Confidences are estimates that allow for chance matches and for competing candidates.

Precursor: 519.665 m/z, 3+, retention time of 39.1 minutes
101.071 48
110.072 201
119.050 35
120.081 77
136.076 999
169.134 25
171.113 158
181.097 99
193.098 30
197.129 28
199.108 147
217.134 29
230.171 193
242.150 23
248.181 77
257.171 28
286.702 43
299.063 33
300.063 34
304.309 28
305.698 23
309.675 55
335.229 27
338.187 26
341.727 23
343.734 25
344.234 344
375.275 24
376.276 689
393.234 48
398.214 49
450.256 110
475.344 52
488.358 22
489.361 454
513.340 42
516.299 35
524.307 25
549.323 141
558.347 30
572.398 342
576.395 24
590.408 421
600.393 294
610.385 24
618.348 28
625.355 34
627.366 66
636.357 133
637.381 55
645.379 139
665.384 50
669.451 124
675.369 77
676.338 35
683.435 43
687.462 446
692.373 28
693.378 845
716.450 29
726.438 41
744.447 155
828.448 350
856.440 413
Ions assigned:
* 376.276 = y(1)
* 475.344 = y(2)
* 572.398 = y(3)
* 286.702 = y(3)++
* 558.347 = b(4)
* 645.379 = b(5)
* 744.447 = b(6)
* 683.435 = y(4)-NH3
* 627.366 = b(5)-H2O
* 726.438 = b(6)-H2O
* 716.450 = a(6)
* 101.071 = immonium Q
* 230.171 = tag ion
Peptide call: [TMT6plex]-VGTASVLQPVK[TMT6plex] (prob. 0.99)
PTMs: a TMT 6/10/11-plex tag on the N-terminus and a TMT 6/10/11-plex tag on K11 | Calculated mass: 1555.9703 Da | Explained intensity: 21% | Organism: Rattus norvegicus | Neutral mass: 1555.973 Da

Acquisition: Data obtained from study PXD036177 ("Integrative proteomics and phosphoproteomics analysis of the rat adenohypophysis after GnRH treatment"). Source organism: Rattus norvegicus. Experimental condition: material: adenohypophysis; multiplexed conditions: negative control and GnRH (gonadorelin) treated. Peptides were generated by digestion with trypsin. Recorded with HCD fragmentation (instrument: Q Exactive HF).